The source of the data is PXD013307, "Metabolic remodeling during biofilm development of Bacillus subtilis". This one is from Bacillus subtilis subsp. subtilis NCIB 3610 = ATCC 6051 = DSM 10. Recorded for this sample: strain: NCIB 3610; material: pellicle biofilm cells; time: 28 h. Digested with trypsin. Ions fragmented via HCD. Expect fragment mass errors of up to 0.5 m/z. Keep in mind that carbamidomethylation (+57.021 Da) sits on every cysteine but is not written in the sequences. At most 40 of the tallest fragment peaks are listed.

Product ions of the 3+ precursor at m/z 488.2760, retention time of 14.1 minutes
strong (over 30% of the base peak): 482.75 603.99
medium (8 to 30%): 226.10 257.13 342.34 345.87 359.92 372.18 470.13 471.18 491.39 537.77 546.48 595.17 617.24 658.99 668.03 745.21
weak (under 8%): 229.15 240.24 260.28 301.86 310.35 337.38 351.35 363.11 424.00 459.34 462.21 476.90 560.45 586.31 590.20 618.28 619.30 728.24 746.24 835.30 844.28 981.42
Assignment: KKPQHVQSASPQK, probability 0.99
Mass error: +0.7 ppm
Cleavages seen: 8 of 12
Protein match: Membrane protein YqfB (yqfB, P54467)
Residues: 37-49
Neutral mass: 1461.806 Da
Residues the ladder does not order: P3-Q4, S8-A9, P11-K13
Peak annotations:
* 372.18 = y3
* 459.34 = y4
* 617.24 = y6
* 745.21 = y7
* 844.28 = y8
* 981.42 = y9
* 491.39 = y9++
* 603.99 = y11++
* 668.03 = y12++
* 257.13 = b2
* 310.35 = b5++
* 359.92 = b6++
* 424.00 = b7++
* 229.15 = a2
* 537.77 = b10-NH3++ or b10-H2O++
* 546.48 = b10++ or y10-H2O++
* 658.99 = b12++ or y12-H2O++
* 618.28 = y6 isotope
* 746.24 = y7 isotope